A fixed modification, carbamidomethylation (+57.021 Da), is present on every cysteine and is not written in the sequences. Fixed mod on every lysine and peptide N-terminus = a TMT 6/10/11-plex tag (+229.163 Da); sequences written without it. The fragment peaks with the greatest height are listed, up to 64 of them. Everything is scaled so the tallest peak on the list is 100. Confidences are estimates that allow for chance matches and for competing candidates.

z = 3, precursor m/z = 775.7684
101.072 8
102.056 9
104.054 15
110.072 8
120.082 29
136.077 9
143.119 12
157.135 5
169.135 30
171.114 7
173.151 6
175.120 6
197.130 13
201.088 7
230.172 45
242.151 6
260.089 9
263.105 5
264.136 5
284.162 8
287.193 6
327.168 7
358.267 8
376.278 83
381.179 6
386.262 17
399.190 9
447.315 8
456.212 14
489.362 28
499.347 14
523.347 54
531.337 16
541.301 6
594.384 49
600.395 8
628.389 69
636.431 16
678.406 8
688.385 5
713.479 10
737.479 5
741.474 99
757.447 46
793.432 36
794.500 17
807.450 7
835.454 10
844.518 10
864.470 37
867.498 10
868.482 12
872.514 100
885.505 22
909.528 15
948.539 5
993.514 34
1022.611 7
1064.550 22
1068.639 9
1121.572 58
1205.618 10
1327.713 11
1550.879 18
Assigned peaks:
* 376.278 = y1
* 523.347 = y2
* 594.384 = y3
* 757.447 = y4
* 885.505 = y5
* 287.193 = b1
* 386.262 = b2
* 499.347 = b3
* 628.389 = b4
* 741.474 = b5
* 872.514 = b6
* 1068.639 = b8
* 1327.713 = b11
* 868.482 = y5-NH3
* 358.267 = a2
* 600.395 = a4
* 713.479 = a5
* 844.518 = a6
* 143.119 = internal-GI-CO
* 169.135 = internal-PV-CO
* 171.114 = internal-GI
* 197.130 = internal-PV
* 242.151 = internal-IQ
* 260.089 = internal-SDG
* 284.162 = internal-PVS
* 399.190 = internal-PVSD
* 456.212 = internal-PVSDG
* 101.072 = immonium Q
* 102.056 = immonium E
* 104.054 = immonium M
* 120.082 = immonium F
* 136.077 = immonium Y
* 230.172 = tag ion
First choice: GVIELMPVSDGIQYAFK
ID confidence: confident
Alternative assignments: none found
Monoisotopic mass: 2324.2856 Da | Mass error: -1.0 ppm | Intensity explained: 66% | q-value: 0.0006 | Taxon: Cupriavidus necator

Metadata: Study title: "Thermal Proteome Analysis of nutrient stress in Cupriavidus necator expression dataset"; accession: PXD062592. Biological source: Cupriavidus necator H16. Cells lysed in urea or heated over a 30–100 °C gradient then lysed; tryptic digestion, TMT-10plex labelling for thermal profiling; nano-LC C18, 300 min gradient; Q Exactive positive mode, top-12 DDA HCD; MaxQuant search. Sample conditions: strain: H16; material: cells. Digestion: trypsin. Tandem mass spectra were obtained on Q Exactive. Peaks come from MaxQuant's processed lists, in which most multiply charged fragments are given as 1+.